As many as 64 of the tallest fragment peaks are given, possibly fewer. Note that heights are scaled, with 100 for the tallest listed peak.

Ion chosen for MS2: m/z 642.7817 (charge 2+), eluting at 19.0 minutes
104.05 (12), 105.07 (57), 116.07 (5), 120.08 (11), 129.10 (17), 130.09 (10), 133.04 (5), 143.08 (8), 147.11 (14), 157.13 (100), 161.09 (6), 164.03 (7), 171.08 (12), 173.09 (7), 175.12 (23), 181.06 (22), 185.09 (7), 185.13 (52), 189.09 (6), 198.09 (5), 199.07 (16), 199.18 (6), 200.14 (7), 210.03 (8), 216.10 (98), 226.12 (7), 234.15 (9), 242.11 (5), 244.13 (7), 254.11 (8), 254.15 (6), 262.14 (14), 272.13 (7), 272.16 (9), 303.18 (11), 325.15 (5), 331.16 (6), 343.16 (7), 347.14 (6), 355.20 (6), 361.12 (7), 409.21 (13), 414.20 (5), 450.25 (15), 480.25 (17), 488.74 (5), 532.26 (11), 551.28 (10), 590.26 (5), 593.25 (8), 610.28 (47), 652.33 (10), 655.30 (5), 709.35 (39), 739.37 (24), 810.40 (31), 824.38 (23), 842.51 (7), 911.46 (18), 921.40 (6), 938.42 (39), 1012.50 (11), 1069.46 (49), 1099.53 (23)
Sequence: SQMNDVC[+57.0215]FQR
Assignment confidence: 99%
Calculated monoisotopic mass: 1283.5387 Da | Error: +7.9 ppm | Matched intensity: 40% | Backbone bonds with an ion: 8 of 9 | Source protein: Nucleoprotein (NP, A0A6G9JWQ2) | Location: 202-211 | Observed mass: 1283.549 Da | Peptide ends: one end was not made by the enzyme | Order not fixed by the main ion series: S1-Q2
Annotation:
- 104.05: immonium M
- 120.08: immonium F
- 133.04: immonium C(cam)
- 175.12: y1
- 198.09: b2-H2O
- 199.07: b2-NH3
- 216.10: b2
- 303.18: y2
- 347.14: b3
- 361.12: internal MND
- 450.25: y3
- 590.26: y9-H2O²⁺
- 593.25: y4-NH3
- 610.28: y4
- 709.35: y5
- 824.38: y6
- 921.40: y7-NH3
- 938.42: y7
- 1069.46: y8

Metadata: The study covers Influenza B virus and Influenza B virus (B/Yamanashi/61/2008). Sample details: strain: B/Yamanashi/61/2008; extract: in-gel tryptic digest. Protein digestion was performed with trypsin. Data were collected on Q Exactive.